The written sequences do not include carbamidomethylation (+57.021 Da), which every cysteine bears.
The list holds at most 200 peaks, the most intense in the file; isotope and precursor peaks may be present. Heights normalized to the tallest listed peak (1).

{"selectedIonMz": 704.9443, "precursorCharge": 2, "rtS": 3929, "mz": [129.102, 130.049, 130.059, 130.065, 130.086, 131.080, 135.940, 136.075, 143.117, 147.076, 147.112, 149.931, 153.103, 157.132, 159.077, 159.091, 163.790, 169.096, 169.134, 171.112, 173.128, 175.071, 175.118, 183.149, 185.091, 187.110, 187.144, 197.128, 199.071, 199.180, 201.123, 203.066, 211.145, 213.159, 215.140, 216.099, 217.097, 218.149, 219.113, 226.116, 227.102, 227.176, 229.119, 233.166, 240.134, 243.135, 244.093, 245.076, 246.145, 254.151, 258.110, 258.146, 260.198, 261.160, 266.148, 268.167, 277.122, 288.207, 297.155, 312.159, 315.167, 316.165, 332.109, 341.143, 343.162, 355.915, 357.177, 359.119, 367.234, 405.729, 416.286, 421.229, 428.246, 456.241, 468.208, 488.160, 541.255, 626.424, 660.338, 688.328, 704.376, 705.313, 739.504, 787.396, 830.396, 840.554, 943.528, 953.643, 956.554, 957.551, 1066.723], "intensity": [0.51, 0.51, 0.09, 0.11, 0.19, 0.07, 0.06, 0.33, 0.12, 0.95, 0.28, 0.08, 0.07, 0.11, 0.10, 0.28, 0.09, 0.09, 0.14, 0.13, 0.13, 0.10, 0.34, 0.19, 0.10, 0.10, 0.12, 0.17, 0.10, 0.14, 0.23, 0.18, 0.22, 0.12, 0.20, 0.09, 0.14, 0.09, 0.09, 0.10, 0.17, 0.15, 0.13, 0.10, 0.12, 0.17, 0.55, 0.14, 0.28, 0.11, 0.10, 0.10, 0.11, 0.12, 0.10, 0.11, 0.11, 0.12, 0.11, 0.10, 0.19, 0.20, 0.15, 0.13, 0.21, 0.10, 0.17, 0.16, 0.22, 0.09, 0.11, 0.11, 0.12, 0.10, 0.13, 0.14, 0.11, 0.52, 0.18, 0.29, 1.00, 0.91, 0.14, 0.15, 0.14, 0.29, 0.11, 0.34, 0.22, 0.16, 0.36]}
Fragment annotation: 244.093: b3, 626.424: y6, 129.102: y1-H2O, 1066.723: y10, 953.643: y9, 840.554: y8, 147.112: y1, 367.234: PLGV internal, 343.162: b4, 130.086: y1-NH3, 315.167: a4, 739.504: y7, 268.167: PLG internal, 260.198: y2, 416.286: y4, 456.241: b5, 216.099: a3
Top candidate: GDAVLITLPLGVLK [0.99]
Mods: none | Formula: C66H117N15O18 | Explained intensity: 25% | Backbone bonds with an ion: 9 of 13 | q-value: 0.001

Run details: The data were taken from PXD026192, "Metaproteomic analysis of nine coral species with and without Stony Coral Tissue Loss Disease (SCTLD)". Sample details: organism: Dichocoenia stokesii; material: coral nubbin (tissue with skeleton). Digest: trypsin. The mass spectrometer used for acquisition was Orbitrap Fusion Lumos.